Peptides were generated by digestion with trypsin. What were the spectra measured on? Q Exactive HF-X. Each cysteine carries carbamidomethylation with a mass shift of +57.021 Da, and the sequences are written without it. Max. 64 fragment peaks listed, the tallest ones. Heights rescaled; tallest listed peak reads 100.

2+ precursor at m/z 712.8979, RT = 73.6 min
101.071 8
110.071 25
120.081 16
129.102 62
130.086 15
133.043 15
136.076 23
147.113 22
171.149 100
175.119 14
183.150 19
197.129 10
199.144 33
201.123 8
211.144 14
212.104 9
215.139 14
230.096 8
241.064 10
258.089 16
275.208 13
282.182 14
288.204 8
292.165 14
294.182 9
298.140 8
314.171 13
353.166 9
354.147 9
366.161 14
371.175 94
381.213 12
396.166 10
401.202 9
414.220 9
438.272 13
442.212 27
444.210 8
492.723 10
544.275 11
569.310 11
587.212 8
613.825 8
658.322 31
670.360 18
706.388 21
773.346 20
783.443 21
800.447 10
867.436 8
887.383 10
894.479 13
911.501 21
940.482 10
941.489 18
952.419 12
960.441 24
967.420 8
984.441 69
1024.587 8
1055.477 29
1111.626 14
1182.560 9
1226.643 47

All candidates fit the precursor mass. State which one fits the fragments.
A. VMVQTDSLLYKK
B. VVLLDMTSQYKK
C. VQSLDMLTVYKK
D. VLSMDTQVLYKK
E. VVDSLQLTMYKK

Result: E, VVDSLQLTMYKK.

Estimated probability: 99%
Marked peaks: 171.149 [a2] | 129.102 [y1-H2O] | 1226.643 [y10] | 199.144 [b2] | 136.076 [imm Y] | 147.113 [y1] | 911.501 [y7] | 783.443 [y6] | 670.360 [y5] | 130.086 [y1-NH3] | 1111.626 [y9] | 314.171 [b3] | 894.479 [y7-NH3] | 438.272 [y3] | 275.208 [y2] | 569.310 [y4] | 401.202 [b4] | 444.210 [int DSLQ] | 1024.587 [y8] | 101.071 [imm Q] | 613.825 [y10++]